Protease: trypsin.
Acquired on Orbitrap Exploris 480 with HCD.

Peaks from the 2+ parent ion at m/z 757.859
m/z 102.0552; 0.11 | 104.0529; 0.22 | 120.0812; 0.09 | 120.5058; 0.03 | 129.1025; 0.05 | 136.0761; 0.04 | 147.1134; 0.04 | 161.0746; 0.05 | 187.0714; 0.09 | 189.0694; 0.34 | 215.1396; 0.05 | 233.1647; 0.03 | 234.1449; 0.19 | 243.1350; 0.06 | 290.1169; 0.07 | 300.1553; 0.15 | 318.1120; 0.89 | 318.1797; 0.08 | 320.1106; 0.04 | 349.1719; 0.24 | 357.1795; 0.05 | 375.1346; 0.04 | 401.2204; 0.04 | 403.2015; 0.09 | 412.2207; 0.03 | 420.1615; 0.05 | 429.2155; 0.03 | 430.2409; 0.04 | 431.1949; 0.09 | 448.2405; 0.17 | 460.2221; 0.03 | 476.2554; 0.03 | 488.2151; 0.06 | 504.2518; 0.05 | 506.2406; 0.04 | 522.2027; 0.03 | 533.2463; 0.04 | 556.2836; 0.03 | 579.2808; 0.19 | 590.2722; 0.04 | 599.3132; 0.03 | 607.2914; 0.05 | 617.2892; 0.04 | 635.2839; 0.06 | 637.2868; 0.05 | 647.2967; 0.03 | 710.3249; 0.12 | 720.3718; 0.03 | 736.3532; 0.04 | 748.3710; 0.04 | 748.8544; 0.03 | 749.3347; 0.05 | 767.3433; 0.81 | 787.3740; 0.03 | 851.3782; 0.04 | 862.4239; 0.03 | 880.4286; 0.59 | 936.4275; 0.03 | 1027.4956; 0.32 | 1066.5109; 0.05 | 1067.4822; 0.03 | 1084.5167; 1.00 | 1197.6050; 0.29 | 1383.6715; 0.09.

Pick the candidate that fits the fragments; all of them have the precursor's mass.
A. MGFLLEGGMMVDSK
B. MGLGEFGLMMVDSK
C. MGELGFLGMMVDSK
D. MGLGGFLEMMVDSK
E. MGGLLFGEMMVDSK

C, which is MGELGFLGMMVDSK. Count the b and y ions that match: 13 for A, 15 for B, 20 for C, 11 for D and 10 for E.

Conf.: 99%
Fragment annotation: 102.0552 (E immonium), 104.0529 (M immonium), 120.0812 (F immonium), 129.1025 (y1-H2O+), 147.1134 (y1+), 161.0746 (a2+), 187.0714 (int GE), 189.0694 (b2+), 215.1396 (int EL-CO), 234.1449 (y2+), 243.1350 (int EL), 290.1169 (a3+), 300.1553 (int GEL), 318.1120 (b3+), 318.1797 (int LGF), 320.1106 (int GMM), 349.1719 (y3+), 357.1795 (int GELG), 403.2015 (a4+), 431.1949 (b4+), 448.2405 (y4+), 460.2221 (a5+), 488.2151 (b5+), 579.2808 (y5+), 607.2914 (a6+), 635.2839 (b6+), 710.3249 (y6+), 720.3718 (a7+), 748.3710 (b7+), 748.8544 (parent-H2O++), 767.3433 (y7+), 787.3740 (b8-H2O+), 862.4239 (y8-H2O+), 880.4286 (y8+), 936.4275 (b9+), 1027.4956 (y9+), 1066.5109 (y10-H2O+), 1067.4822 (b10+), 1084.5167 (y10+), 1197.6050 (y11+), 1383.6715 (y13+)